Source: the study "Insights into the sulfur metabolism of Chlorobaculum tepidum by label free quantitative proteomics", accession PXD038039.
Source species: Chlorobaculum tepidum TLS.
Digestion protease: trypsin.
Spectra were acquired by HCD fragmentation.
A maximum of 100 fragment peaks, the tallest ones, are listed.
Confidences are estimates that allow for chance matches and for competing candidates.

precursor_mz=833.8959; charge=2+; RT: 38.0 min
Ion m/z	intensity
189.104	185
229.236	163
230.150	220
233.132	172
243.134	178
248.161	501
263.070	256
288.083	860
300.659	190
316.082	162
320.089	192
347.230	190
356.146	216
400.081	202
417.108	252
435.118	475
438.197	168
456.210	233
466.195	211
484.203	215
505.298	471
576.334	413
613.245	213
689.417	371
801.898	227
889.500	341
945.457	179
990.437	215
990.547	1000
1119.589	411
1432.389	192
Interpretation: DGDM[Oxidation]LETEALAGTVTK (prob. 0.99)
Modified residues: oxidation on M4
Chemical formula: C68H115N17O29S
Error: +0.3 ppm
Bonds covered: 10 of 15
Protein: Isochorismate synthase MenF (menF, Q8KBE9)
Position in protein: 299-314
Organism: Chlorobaculum tepidum
Precursor neutral mass: 1665.777 Da
Residues whose order the peaks leave open: D1-D3, E8-A9, G12-T13, T15-K16
Peaks accounted for:
* 990.547 = y10
* 288.083 = b3
* 248.161 = y2
* 435.118 = b4
* 505.298 = y5
* 576.334 = y6
* 1119.589 = y11
* 689.417 = y7
* 889.500 = y9
* 263.070 = internal DM[Oxidation]
* 417.108 = b4-H2O
* 801.898 = parent-CH4SO++
* 230.150 = y2-H2O
* 484.203 = b5-CH4SO
* 613.245 = b6-CH4SO
* 320.089 = internal GDM[Oxidation]
* 347.230 = y3
* 243.134 = internal LE